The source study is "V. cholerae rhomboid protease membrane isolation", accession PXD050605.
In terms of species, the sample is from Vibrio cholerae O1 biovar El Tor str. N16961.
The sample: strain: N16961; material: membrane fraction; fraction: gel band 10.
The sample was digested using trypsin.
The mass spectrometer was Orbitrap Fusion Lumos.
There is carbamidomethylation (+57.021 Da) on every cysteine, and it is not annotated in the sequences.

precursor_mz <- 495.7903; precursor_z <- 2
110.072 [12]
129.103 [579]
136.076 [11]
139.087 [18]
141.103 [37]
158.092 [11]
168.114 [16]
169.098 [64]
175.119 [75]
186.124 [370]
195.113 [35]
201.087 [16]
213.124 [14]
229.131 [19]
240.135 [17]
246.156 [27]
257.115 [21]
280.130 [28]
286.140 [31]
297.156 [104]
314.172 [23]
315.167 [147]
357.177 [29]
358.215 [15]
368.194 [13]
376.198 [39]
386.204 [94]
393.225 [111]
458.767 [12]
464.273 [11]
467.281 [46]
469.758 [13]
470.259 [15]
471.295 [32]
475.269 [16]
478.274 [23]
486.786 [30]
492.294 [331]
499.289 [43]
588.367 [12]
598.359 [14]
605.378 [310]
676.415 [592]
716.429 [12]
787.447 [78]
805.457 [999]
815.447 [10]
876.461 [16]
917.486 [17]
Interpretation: GKEAIVFAR, near certain, 99%
Calculated mass: 989.5658 Da; Precursor error: +0.2 ppm; Matched intensity: 79%; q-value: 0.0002; Source protein: Protein translocase subunit SecE (secE, Q9KV36); Residues: 66-74; Precursor neutral mass: 989.566 Da; Residues whose order the peaks leave open: none
What each peak is: 175.119 [y(1)], 246.156 [y(2)], 393.225 [y(3)], 492.294 [y(4)], 605.378 [y(5)], 676.415 [y(6)], 805.457 [y(7)], 467.281 [y(8)++], 186.124 [b(2)], 315.167 [b(3)], 386.204 [b(4)], 499.289 [b(5)], 598.359 [b(6)], 158.092 [y(1)-NH3], 229.131 [y(2)-NH3], 376.198 [y(3)-NH3], 475.269 [y(4)-NH3], 787.447 [y(7)-H2O], 458.767 [y(8)-NH3++], 168.114 [b(2)-H2O], 169.098 [b(2)-NH3], 297.156 [b(3)-H2O], 368.194 [b(4)-H2O], 471.295 [a(5)], 486.786 [precursor-H2O++], 201.087 [int. EA], 314.172 [int. EAI]